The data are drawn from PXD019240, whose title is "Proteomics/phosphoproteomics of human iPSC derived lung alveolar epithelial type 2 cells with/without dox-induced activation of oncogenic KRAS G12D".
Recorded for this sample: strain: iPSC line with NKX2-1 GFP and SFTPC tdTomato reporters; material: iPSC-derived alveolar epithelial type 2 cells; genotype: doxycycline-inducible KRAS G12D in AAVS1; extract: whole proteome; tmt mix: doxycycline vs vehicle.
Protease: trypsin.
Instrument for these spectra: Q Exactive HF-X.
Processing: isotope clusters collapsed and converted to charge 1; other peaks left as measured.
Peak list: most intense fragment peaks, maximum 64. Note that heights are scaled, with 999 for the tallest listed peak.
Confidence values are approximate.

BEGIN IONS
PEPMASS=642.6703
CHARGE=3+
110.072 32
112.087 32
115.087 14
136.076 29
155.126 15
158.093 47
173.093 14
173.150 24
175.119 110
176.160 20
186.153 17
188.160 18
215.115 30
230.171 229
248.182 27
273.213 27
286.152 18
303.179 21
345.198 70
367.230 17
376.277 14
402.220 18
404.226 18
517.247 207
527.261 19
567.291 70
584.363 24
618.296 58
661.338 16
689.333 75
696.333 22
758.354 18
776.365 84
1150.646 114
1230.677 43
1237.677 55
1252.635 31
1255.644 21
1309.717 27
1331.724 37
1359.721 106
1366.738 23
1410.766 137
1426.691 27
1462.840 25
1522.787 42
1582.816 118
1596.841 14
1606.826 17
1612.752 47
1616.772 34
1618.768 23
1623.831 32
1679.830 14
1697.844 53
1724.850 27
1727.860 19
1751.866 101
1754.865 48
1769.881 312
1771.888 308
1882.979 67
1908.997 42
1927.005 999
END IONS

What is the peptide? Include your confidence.
[TMT6plex]-N[Deamidated]GDTASPK[TMT6plex]EYTAGR
Match probability: 0.99
Could also be: n/a

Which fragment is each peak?
112.087 Imm-R-NH3
136.076 Imm-Y
158.093 y1-NH3
175.119 y1
215.115 y2-NH3
230.171 intact tag
286.152 y3-NH3
303.179 y3
345.198 b1
402.220 b2
404.226 y4
517.247 b3
567.291 y5
584.363 internal PK[TMT6plex]E
618.296 b4
661.338 a5
689.333 b5
696.333 y6
758.354 b6-H2O
776.365 b6
1150.646 y8
1230.677 b8
1237.677 y9
1331.724 a9
1359.721 b9
1522.787 b10
1623.831 b11

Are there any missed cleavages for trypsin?
The chain stayed uncut after K8, which makes 1.

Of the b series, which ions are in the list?
b1, b2, b3, b4, b5, b6, b8, b9, b10 and b11.

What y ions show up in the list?
y1, y3, y4, y5, y6, y8 and y9.

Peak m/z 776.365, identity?
m/z 776.365 = b6; the first 6 residues (NGDTAS), charge 1+.